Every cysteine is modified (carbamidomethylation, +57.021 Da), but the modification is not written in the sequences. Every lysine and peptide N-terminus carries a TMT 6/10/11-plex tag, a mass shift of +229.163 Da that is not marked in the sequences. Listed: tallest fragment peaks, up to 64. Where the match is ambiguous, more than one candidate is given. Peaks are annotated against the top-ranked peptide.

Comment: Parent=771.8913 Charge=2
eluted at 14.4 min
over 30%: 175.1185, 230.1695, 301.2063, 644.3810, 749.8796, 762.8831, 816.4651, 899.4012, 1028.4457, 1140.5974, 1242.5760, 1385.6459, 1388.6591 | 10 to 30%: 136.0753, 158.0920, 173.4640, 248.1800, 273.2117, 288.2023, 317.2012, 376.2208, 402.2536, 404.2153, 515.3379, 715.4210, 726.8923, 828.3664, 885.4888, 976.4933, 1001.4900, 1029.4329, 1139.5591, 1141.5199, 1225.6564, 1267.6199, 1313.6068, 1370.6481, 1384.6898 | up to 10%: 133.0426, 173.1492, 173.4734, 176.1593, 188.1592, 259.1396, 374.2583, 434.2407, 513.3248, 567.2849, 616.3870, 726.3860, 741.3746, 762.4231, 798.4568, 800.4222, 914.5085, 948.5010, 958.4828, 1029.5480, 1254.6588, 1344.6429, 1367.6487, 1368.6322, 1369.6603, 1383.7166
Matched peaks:
175.12,y1 +R
567.28,y4 +YQT
828.37,y6 +TC
899.40,y7 +A
1028.45,y8 +E
1141.52,y9 +L
1242.58,y10 +T
301.21,b1 +A
402.25,b2 +T
515.34,b3 +L
644.38,b4 +E
715.42,b5 +A
816.47,b6 +T
976.49,b7 +C
1139.56,b8 +Y
1267.62,b9 +Q
158.09,y1-NH3
259.14,y2-NH3
798.46,b6-H2O
958.48,b7-H2O
273.21,a1
374.26,a2
616.39,a4
948.50,a7
762.88,precursor-H2O++
133.04,immonium C(cam)
136.08,immonium Y
230.17,whole tag
Candidate: ATLEATCYQTR (confident)
Mods: only the fixed ones
Elemental formula: C62[13C]4H108N17[15N]O22S
Theoretical neutral mass: 1541.7711 Da
Explained intensity: 51%
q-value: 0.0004
Residues the ladder does not order: none

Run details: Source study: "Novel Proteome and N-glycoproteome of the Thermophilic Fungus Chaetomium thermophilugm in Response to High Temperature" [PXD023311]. Sampled organism(s): Thermochaetoides thermophila. Conditions of this sample: strain: CGMCC 3.17990; material: mycelium; medium: CCM medium; time: 3 days growth; temperature: 30, 50 and 55 °C mixed in one TMT set; fraction: 2. The proteins were cleaved with trypsin. How were the spectra acquired? On Q Exactive Plus, using HCD.